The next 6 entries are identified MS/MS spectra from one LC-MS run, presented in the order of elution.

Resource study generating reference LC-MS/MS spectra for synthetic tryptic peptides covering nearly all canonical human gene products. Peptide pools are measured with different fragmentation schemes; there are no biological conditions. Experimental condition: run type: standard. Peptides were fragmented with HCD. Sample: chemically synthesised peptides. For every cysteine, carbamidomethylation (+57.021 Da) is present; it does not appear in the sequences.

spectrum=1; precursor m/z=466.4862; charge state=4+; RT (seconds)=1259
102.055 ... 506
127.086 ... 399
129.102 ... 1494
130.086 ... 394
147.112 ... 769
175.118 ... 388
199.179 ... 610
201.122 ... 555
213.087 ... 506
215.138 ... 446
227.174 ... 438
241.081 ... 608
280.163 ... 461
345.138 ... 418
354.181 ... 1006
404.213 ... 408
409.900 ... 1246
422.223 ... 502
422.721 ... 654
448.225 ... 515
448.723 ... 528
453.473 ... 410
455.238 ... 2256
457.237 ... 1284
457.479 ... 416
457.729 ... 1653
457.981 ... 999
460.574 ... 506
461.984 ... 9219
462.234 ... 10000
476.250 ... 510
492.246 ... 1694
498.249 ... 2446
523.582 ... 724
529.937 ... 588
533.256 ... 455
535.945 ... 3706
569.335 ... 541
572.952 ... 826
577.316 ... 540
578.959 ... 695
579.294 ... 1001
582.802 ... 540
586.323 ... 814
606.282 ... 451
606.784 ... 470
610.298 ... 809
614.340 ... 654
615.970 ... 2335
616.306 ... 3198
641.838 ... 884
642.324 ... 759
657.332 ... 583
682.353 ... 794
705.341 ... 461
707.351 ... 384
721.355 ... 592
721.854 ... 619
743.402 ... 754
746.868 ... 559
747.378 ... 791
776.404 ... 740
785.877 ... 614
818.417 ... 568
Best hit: QELEAQKRAFEEEQK - 99%
Annotated peaks:
Imm-E 102.055
y1-H2O+ 129.102
y1-NH3+ 130.086
y1+ 147.112
b2-NH3+ 241.081
y3+ 404.213
y11+++ 455.238
int(EAQK) 457.237
precursor-H2O++++ 461.984
precursor-NH3++++ 462.234
y12+++ 498.249
y4+ 533.256
y13+++ 535.945
b14+++ 572.952
y14+++ 578.959
y14+++ isotope 579.294
y9++ 582.802
b11-NH3++ 657.332
y11++ 682.353
b12-H2O++ 721.355
b12-NH3++ 721.854
y12++ 746.868
b13-H2O++ 785.877

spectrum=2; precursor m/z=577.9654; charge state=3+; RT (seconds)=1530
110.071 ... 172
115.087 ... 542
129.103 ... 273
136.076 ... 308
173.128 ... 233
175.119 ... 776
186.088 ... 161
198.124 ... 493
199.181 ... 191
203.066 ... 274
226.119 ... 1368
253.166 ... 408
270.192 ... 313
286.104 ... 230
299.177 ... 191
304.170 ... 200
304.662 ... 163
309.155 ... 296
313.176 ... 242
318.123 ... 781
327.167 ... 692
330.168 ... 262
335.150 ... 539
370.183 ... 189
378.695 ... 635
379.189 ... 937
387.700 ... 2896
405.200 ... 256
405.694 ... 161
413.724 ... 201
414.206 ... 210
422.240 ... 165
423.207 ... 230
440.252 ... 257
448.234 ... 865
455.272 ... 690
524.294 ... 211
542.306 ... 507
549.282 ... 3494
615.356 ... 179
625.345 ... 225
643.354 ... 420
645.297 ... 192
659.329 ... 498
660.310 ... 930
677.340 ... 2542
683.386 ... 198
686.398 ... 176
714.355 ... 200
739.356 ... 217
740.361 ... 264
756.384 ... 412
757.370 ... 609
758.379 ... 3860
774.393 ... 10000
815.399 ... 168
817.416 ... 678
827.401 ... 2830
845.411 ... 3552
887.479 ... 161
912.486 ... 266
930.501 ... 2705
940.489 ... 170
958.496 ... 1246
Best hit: LRGQSTDSLPQTICR - 99%
Annotated peaks:
y1+ 175.119
int(GQ) 186.088
int(PQ-CO) 198.124
int(DS) 203.066
int(PQ) 226.119
b2-NH3+ 253.166
b2+ 270.192
int(PQT-H2O) 309.155
b6-H2O++ 313.176
y2-NH3+ 318.123
int(PQT) 327.167
y5-H2O++ 330.168
y2+ 335.150
y6-H2O++ 378.695
y6-NH3++ 379.189
y6++ 387.700
b8-H2O++ 414.206
b8++ 423.207
int(LPQT) 440.252
y3+ 448.234
b4+ 455.272
b5-H2O+ 524.294
b5+ 542.306
y4+ 549.282
a6+ 615.356
b6-H2O+ 625.345
b6+ 643.354
y5-H2O+ 659.329
y5-NH3+ 660.310
y5+ 677.340
y6-H2O+ 756.384
y6-NH3+ 757.370
b7+ 758.379
y6+ 774.393
a8+ 817.416
b8-H2O+ 827.401
b8+ 845.411
y7+ 887.479
a9+ 930.501
b9-H2O+ 940.489
b9+ 958.496

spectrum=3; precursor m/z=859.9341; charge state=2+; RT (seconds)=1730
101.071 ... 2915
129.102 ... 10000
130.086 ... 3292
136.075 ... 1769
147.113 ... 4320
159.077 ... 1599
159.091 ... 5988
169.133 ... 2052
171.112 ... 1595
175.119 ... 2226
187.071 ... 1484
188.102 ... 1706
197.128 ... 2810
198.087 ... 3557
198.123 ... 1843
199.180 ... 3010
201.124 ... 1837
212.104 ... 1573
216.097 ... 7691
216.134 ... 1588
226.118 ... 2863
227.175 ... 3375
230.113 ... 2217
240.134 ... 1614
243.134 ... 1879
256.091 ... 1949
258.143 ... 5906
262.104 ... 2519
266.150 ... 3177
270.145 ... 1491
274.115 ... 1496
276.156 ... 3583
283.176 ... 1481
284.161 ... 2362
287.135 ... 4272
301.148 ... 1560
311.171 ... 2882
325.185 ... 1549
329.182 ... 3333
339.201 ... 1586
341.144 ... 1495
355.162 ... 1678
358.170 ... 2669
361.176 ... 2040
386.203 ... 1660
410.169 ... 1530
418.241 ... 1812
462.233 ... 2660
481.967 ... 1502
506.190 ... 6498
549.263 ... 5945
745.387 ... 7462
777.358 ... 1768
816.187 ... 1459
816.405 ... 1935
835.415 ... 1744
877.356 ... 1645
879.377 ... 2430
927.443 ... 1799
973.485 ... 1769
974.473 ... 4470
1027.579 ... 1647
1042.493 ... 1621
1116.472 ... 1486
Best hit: KSSLTQEEAPVSWEK - 90%
Annotated peaks:
Imm-Q 101.071
y1-H2O+ 129.102
y1-NH3+ 130.086
y1+ 147.113
Imm-W 159.091
b2-H2O+ 198.123
b2+ 216.134
y2-H2O+ 258.143
int(PVS-H2O) 266.150
y2+ 276.156
int(PVS) 284.161
y3+ 462.233
y4+ 549.263
y6+ 745.387
y8-H2O+ 927.443
b9+ 974.473

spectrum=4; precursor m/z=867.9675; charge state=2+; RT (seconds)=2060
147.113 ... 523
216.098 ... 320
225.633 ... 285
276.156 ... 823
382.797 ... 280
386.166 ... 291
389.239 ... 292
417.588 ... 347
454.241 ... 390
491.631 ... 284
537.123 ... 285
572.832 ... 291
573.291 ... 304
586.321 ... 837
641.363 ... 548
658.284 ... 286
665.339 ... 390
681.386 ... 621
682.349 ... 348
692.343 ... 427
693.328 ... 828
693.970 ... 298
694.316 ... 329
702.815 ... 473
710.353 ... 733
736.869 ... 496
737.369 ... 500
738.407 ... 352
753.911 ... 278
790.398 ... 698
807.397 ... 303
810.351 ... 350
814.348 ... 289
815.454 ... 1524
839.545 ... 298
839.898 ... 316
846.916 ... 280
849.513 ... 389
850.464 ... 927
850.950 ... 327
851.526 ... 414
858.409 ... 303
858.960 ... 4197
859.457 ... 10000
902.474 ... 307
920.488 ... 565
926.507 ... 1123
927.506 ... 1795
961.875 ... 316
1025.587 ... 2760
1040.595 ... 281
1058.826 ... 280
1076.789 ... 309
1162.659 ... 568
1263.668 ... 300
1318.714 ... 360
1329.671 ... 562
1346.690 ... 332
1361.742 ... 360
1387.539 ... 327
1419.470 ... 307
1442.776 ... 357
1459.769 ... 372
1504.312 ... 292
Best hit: QTIETHPIPESLIEK - 99%
Annotated peaks:
y1+ 147.113
y2+ 276.156
y3+ 389.239
y10-H2O++ 572.832
b5+ 573.291
b12-NH3++ 665.339
a6+ 682.349
b6-H2O+ 692.343
b6-NH3+ 693.328
b6+ 710.353
b7+ 807.397
y7+ 815.454
precursor-H2O++ 858.960
precursor-NH3++ 859.457
b8-H2O+ 902.474
b8+ 920.488
y9+ 1025.587
y10+ 1162.659
b12-NH3+ 1329.671
b12+ 1346.690
b13-NH3+ 1442.776
b13+ 1459.769

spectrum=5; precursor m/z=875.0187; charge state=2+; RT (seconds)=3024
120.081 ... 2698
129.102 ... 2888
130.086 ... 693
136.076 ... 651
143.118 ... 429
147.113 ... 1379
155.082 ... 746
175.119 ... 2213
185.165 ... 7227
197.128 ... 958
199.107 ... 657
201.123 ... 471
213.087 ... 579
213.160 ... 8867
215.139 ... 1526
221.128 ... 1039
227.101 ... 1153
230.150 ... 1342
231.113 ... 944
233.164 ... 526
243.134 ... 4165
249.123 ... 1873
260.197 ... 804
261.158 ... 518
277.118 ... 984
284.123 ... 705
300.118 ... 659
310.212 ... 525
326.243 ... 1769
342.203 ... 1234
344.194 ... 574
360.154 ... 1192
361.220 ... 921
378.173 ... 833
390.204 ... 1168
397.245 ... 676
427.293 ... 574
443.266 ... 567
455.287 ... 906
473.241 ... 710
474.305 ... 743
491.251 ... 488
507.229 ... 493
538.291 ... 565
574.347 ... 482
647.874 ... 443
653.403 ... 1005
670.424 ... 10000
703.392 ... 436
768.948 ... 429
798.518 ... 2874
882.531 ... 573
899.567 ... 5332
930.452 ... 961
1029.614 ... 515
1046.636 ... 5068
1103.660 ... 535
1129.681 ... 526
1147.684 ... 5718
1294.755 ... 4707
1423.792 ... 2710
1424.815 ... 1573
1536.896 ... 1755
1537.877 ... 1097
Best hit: LVLEFTFTKPVLSVR - 99%
Annotated peaks:
Imm-F 120.081
y1+ 175.119
a2+ 185.165
int(PV) 197.128
int(LS) 201.123
b2+ 213.160
int(LE-CO) 215.139
int(FT-CO) 221.128
int(TK) 230.150
int(FT-H2O) 231.113
int(LE) 243.134
int(FT) 249.123
int(EF) 277.118
int(PVL) 310.212
b3+ 326.243
int(VLE) 342.203
y3-NH3+ 344.194
y3+ 361.220
int(LEF) 390.204
int(PVLS) 397.245
a4+ 427.293
b4+ 455.287
y4+ 474.305
int(LEFT) 491.251
y10++ 574.347
y11++ 647.874
y6-NH3+ 653.403
y6+ 670.424
y13++ 768.948
y7+ 798.518
y8-NH3+ 882.531
y8+ 899.567
y9-NH3+ 1029.614
y9+ 1046.636
y10-H2O+ 1129.681
y10+ 1147.684
y11+ 1294.755
y12+ 1423.792
y13+ 1536.896

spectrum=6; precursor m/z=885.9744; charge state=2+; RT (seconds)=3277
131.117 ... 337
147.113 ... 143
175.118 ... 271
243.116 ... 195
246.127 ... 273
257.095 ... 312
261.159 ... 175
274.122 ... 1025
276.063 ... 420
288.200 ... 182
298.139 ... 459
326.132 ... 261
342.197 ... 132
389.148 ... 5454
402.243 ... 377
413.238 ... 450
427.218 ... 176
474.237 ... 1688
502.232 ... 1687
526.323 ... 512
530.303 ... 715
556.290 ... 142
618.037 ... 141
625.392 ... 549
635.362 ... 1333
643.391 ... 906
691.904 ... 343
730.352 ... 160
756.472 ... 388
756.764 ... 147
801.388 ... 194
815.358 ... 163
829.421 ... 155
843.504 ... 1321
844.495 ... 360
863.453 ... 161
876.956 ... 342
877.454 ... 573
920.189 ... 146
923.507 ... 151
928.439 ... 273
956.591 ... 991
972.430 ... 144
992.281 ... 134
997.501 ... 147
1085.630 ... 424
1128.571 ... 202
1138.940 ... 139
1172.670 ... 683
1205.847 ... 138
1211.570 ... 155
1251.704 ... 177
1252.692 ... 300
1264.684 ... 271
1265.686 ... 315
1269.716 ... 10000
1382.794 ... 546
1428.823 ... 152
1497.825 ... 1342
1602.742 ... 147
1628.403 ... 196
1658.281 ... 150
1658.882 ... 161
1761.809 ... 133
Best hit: LCDLPSELSLLQNLR - 99%
Annotated peaks:
y1+ 175.118
a2+ 246.127
b2+ 274.122
int(CD) 276.063
y2+ 288.200
b3+ 389.148
y3+ 402.243
int(LPSE) 427.218
a4+ 474.237
b4+ 502.232
y4+ 530.303
y11++ 635.362
y5+ 643.391
y12++ 691.904
y6+ 756.472
b7+ 815.358
y14++ 829.421
y7+ 843.504
precursor-NH3++ 877.454
b8+ 928.439
y8+ 956.591
y9+ 1085.630
b10+ 1128.571
y10+ 1172.670
y11-H2O+ 1251.704
y11-NH3+ 1252.692
y11+ 1269.716
y12+ 1382.794
y13+ 1497.825